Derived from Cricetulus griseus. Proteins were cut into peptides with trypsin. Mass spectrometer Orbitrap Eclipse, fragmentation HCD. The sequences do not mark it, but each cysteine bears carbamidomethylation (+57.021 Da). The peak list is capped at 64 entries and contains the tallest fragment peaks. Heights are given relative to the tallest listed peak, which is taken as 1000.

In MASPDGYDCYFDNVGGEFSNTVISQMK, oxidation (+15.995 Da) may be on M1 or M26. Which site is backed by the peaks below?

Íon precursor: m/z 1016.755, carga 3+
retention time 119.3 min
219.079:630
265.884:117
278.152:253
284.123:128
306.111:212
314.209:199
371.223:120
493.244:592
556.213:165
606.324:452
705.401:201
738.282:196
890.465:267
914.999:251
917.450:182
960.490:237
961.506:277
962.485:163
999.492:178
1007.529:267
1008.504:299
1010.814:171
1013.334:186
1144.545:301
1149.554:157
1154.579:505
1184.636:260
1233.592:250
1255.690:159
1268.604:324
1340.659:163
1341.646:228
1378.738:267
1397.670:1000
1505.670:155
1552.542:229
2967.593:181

It sits on M1: M(ox)ASPDGYDCYFDNVGGEFSNTVISQMK. The ion evidence from b2 at 219.079, y4 at 493.244 and y13 at 1397.670 matches a modified M1 and not a modification on M26.

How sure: very strong, 99%
Peaks accounted for:
y2 278.152
y4 493.244
y5 606.324
y6 705.401
y9 1007.529
y10 1154.579
y12 1340.659
y13 1397.670
b2 219.079
b3 306.111
b7 738.282
b9 1013.334
b13 1552.542
internal-TVI 314.209